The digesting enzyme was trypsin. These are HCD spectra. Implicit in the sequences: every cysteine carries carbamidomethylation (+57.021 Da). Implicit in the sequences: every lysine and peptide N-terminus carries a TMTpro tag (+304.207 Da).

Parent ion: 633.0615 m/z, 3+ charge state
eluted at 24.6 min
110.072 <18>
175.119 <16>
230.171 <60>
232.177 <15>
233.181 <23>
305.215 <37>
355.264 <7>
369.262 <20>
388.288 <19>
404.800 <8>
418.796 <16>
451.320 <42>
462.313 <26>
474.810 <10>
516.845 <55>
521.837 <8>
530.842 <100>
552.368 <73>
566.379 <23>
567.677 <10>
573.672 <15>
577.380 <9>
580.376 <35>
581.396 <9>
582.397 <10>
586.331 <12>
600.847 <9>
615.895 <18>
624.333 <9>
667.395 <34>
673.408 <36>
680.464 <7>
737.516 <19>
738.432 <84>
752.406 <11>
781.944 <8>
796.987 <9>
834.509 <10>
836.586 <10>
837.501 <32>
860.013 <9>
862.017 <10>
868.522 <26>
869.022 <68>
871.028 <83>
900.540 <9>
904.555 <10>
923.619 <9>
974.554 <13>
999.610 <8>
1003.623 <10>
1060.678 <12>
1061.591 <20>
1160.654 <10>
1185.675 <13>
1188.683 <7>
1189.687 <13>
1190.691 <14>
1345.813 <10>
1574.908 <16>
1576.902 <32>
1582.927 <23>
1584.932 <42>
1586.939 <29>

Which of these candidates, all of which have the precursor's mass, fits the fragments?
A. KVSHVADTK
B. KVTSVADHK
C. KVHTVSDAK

A

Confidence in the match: 99%
What each peak is: 110.072 imm H | 305.215 cleaved tag | 369.262 b1 2+ | 418.796 b2 2+ | 451.320 y1 | 462.313 b3 2+ | 521.837 b4-H2O 2+ | 530.842 b4 2+ | 552.368 y2 | 580.376 b5 2+ | 615.895 b6 2+ | 667.395 y3 | 673.408 b7 2+ | 737.516 b1 | 738.432 y4 | 836.586 b2 | 837.501 y5 | 923.619 b3 | 974.554 y6 | 1060.678 b4 | 1061.591 y7 | 1160.654 y8 | 1345.813 b7